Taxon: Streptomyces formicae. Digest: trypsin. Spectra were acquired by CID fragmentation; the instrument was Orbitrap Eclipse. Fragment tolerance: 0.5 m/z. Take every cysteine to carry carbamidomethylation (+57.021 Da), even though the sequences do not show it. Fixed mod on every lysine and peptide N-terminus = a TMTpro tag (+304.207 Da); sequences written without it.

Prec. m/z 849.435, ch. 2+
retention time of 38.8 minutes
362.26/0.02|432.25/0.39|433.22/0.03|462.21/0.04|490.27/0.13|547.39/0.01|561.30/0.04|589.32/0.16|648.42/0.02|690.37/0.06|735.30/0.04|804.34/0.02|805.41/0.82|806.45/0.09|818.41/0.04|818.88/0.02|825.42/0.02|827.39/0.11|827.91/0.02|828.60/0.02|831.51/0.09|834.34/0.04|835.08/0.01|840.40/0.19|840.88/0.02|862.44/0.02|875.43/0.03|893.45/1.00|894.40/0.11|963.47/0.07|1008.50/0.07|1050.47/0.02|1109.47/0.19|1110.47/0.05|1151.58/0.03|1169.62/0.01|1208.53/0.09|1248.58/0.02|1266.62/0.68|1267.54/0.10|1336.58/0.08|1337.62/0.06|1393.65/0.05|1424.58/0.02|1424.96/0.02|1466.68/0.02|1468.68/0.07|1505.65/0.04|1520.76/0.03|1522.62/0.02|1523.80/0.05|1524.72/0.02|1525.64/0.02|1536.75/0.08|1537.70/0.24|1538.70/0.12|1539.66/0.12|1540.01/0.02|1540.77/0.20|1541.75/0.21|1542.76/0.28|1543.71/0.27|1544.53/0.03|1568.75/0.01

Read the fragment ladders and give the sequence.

The precursor sits at m/z 849.435 with charge 2+, so the neutral mass is 1696.855 Da.

Take water plus a proton (19.018) as the start and read the y series from the C-terminus:
y 432.25: +413.23 = a gap that this step does not resolve
y 648.42: +216.17 = a gap consistent with D + T, or E + S
y 735.30: +86.88 = S
y 893.45: +158.15 = a gap consistent with A + S, or G + T
y 1008.50: +115.05 = D
y 1109.47: +100.97 = T
y 1208.53: +99.06 = V
y 1336.58: +128.05 = a gap consistent with Q, or A + G
Difference between MH+ and the last y ion: 361.28 = G with the terminal +304.21

Reading the b ions from the N-terminus, with a proton (1.007) as the start:
b 490.27: +489.26 = a gap consistent with A + N, or G + Q, after taking off the terminal +304.21
b 589.32: +99.05 = V
b 690.37: +101.05 = T
b 805.41: +115.04 = D
b 862.44: +57.03 = G
b 963.47: +101.03 = T
b 1050.47: +87.00 = S
b 1151.58: +101.11 = T
b 1266.62: +115.04 = D
b 1337.62: +71.00 = A
b 1424.58: +86.96 = S
b 1523.80: +99.22 = V
From the end of the b ladder to the whole peptide (MH+, less water): 156.05 = R

From these steps alone: G[128.05 Da]VTDGTSTDASVR.

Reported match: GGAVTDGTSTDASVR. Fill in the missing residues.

128.05: GA, 128.059 by calculation
Whole peptide: calculated 1696.855 Da, measured 1696.855.

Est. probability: 99%
Peak identities: 893.45 y9, 805.41 b6, 1266.62 b11, 432.25 y4, 1109.47 y11, 840.40 p-H2O^2, 589.32 b4, 490.27 b3, 894.40 y9 iso1, 1267.54 b11 iso1, 806.45 b6 iso1, 1208.53 y12, 1336.58 y14, 963.47 b8, 1008.50 y10, 1337.62 b12, 690.37 b5, 1523.80 b14, 1110.47 y11 iso1, 818.41 y8-H2O, 561.30 a4, 1505.65 b14-H2O, 735.30 y7, 834.34 a7, 462.21 a3, 875.43 y9-H2O, 1151.58 b10, 433.22 y4 iso1, 1050.47 b9, 1424.58 b13, 648.42 y6, 1248.58 b11-H2O, 1524.72 b14 iso1, 862.44 b7